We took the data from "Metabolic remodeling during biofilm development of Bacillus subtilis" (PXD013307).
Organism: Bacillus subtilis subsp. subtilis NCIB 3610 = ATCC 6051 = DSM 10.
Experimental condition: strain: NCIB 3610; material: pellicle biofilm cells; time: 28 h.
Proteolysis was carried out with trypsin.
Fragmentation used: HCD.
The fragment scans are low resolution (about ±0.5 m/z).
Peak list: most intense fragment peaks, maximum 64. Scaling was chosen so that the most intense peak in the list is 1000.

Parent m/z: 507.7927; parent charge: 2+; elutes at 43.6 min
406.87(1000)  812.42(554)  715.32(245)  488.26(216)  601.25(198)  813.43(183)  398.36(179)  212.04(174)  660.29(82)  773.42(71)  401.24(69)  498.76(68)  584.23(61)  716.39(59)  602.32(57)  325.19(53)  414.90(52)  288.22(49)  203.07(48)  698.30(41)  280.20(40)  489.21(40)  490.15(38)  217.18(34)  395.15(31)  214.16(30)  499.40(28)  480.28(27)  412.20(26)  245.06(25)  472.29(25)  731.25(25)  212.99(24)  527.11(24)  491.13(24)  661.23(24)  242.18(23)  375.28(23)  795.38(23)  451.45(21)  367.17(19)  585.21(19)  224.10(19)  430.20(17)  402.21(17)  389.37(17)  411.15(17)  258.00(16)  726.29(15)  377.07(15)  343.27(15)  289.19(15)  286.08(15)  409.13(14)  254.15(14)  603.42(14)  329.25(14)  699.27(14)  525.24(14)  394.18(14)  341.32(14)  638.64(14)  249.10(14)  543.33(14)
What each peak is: 288.22 -> y2 +IR, 401.24 -> y3 +L, 488.26 -> y4 +S, 601.25 -> y5 +L, 715.32 -> y6 +N, 812.42 -> y7 +P, 406.87 -> y7++, 472.29 -> y8++ +M, 203.07 -> b2 +AM, 584.23 -> y5-NH3, 698.30 -> y6-NH3, 795.38 -> y7-NH3, 498.76 -> parent-H2O++, 402.21 -> y3 13C, 489.21 -> y4 13C, 585.21 -> y5-NH3 13C, 602.32 -> y5 13C, 699.27 -> y6-NH3 13C, 716.39 -> y6 13C, 813.43 -> y7 13C
Call: AMPNLSLIR
Conf.: 99%
Modifications: none | Chemical formula: C44H79N13O12S | Theoretical neutral mass: 1013.5692 Da | Mass error: +1.6 ppm | Matched intensity: 68% | Bonds covered: 7 of 8 | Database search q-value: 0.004 | Protein match: Transketolase (tkt, P45694) | Location: 484-492 | Species: Bacillus subtilis | Precursor neutral mass: 1013.571 Da